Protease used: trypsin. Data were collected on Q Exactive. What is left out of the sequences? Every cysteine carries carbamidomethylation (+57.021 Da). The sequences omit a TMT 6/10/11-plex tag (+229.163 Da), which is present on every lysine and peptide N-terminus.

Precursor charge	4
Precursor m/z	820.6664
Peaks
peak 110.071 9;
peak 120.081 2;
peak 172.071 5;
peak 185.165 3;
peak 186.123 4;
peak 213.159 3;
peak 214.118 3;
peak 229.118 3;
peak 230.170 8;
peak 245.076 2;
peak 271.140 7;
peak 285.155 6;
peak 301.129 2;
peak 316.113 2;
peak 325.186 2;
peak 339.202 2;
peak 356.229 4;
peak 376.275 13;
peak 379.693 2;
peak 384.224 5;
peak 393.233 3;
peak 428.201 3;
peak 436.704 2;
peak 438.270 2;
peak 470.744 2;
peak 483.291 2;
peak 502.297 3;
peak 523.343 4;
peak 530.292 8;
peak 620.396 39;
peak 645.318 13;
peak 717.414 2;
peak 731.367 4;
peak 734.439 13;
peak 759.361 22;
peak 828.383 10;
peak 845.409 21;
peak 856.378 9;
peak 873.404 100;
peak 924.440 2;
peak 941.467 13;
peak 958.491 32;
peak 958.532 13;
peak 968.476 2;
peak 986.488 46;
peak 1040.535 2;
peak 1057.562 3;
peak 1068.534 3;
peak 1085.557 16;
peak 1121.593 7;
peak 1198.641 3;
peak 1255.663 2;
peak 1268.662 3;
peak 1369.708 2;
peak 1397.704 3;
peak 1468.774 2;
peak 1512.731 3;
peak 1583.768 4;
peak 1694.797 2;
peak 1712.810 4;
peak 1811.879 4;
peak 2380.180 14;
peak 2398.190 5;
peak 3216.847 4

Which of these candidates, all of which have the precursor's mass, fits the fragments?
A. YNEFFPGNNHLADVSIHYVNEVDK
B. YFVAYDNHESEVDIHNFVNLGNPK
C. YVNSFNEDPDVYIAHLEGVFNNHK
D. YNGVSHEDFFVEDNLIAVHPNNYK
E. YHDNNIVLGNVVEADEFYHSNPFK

Candidate E. Matches among the b and y ions: 3 for A, 2 for B, 2 for C, 3 for D and 23 for E.

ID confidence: near certain
Fragment ions: {"376.275": "y1", "523.343": "y2", "620.396": "y3", "734.439": "y4", "958.532": "y6", "1121.593": "y7", "1268.662": "y8", "1397.704": "y9", "1512.731": "y10", "1583.768": "y11", "1712.810": "y12", "1811.879": "y13", "393.233": "b1", "530.292": "b2", "645.318": "b3", "759.361": "b4", "873.404": "b5", "986.488": "b6", "1085.557": "b7", "1198.641": "b8", "1255.663": "b9", "1369.708": "b10", "1468.774": "b11", "717.414": "y4-NH3", "1694.797": "y12-H2O", "856.378": "b5-NH3", "428.201": "b5-H2O++", "968.476": "b6-H2O", "1068.534": "b7-NH3", "502.297": "a2", "731.367": "a4", "845.409": "a5", "958.491": "a6", "1057.562": "a7", "172.071": "GN internal", "185.165": "IV-CO internal", "186.123": "NV-CO internal", "213.159": "IV internal", "214.118": "NV internal", "229.118": "VE internal", "245.076": "DE internal", "271.140": "GNV internal", "285.155": "LGN internal", "301.129": "YH internal", "316.113": "EAD internal", "384.224": "VLGN internal", "110.071": "Imm-H", "120.081": "Imm-F", "230.170": "cleaved tag"}